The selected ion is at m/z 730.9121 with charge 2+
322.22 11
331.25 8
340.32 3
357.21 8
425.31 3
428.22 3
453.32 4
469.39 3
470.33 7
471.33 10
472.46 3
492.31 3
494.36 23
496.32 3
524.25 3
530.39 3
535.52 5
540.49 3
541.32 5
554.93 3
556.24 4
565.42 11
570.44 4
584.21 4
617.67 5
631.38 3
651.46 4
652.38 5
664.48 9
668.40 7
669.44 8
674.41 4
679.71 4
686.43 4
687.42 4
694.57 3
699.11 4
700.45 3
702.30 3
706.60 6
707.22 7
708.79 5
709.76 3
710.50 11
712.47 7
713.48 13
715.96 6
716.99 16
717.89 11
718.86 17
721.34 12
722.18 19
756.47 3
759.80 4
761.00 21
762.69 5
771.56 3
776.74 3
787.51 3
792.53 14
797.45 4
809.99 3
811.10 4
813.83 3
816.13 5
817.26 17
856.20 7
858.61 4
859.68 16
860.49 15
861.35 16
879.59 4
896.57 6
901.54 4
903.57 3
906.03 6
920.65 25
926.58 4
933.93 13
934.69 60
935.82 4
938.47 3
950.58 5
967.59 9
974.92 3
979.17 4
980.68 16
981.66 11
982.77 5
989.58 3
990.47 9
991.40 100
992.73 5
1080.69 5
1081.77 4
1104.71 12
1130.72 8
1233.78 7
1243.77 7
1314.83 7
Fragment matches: y3+ (331.25); y4+ (494.36); y5+ (565.42); y6+ (664.48); y7+ (792.53); y8+ (920.65); y9+ (991.40); y10+ (1104.71); y11+ (1233.78); b3+ (357.21); b4+ (470.33); b5+ (541.32); b6+ (669.44); b7+ (797.45); b8+ (896.57); b9+ (967.59); b10+ (1130.72); b11+ (1243.77); b12+ (1314.83); y8-NH3+ (903.57); b4-NH3+ (453.32); b5-NH3+ (524.25); b6-H2O+ (651.46); b6-NH3+ (652.38); b8-NH3+ (879.59); b9-NH3+ (950.58); prec-H2O++ (722.18)
Proposed peptides: {"LNELAQQVAYLAK": "very high"}
PTMs: none; Elemental formula: C66H109N17O20; Matched intensity: 39%; From protein: Dihydroxy-acid dehydratase (ilvD, A0A1E7YJZ1); Residues: 292-304; Protein's organism: Acidithiobacillus caldus; Measured neutral mass: 1459.810 Da; Order taken from the database: L1-N2

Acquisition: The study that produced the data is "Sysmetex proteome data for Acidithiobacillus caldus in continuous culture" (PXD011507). The sample originates from Acidithiobacillus caldus. Recorded for this sample: strain: DSM 8584; genome: GCF_000175575.2; setting: axenic continuous culture, 38 °C; medium: Mackintosh basal salt medium with 5 mM potassium tetrathionate, pH 2.0. Proteolysis: trypsin. Mass spectrometer LTQ Orbitrap Elite, fragmentation CID. Fragment tolerance: 0.5 m/z.